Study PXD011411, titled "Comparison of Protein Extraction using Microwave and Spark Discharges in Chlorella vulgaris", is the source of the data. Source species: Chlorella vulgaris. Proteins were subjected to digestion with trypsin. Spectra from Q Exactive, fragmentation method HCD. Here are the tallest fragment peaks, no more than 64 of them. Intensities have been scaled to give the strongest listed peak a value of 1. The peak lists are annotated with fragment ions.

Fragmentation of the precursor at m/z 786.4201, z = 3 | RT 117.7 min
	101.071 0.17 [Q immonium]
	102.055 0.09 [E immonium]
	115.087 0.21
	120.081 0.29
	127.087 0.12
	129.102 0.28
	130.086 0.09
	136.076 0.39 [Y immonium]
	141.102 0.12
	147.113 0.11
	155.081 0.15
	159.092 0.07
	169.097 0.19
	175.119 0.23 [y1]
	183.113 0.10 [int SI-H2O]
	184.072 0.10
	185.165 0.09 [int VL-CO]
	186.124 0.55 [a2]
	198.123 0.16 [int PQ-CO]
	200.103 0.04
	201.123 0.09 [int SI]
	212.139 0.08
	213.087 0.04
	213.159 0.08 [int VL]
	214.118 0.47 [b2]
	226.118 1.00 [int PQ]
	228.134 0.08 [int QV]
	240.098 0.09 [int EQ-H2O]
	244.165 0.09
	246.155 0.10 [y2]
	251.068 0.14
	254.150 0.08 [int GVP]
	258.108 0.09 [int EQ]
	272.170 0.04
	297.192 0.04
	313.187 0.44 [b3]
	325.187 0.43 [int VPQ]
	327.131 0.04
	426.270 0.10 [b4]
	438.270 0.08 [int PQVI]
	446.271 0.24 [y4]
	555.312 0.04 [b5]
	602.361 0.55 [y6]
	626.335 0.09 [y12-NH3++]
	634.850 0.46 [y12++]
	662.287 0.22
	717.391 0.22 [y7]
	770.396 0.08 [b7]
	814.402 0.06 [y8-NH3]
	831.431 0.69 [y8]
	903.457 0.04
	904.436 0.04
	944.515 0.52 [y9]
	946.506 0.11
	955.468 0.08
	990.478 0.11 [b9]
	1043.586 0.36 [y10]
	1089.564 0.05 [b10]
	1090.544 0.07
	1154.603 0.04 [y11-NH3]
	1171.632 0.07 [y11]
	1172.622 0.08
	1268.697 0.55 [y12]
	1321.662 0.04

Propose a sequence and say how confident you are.
NVVLEQSYGVPQVINDGVSIAR (high, 99%)

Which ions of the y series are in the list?
y1, y2, y4, y6, y7, y8, y9, y10, y11 and y12.

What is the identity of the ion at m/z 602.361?
That peak, m/z 602.361, is y6: the last 6 residues (GVSIAR), charge 1+.